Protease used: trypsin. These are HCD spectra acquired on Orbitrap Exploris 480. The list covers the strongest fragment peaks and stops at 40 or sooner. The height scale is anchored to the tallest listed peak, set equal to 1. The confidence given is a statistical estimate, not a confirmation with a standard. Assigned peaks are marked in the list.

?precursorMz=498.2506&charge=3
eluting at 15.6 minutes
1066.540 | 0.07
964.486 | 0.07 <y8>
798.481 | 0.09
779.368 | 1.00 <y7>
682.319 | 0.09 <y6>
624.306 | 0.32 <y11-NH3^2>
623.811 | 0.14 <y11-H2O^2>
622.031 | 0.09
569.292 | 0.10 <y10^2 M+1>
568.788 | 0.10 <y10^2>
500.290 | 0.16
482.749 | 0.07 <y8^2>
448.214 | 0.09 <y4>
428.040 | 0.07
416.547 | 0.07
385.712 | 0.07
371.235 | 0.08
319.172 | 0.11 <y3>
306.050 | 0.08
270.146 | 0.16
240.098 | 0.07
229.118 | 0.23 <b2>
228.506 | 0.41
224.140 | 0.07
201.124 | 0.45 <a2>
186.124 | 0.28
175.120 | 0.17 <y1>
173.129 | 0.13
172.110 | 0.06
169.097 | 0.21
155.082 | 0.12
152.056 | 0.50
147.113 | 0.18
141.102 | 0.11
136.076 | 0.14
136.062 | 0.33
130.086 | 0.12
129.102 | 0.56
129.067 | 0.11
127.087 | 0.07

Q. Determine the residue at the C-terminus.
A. Arginine, written R.

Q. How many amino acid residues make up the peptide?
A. 13 residues.

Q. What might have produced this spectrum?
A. VEQATK(+57.02)PSFESGR
Match probability: 0.90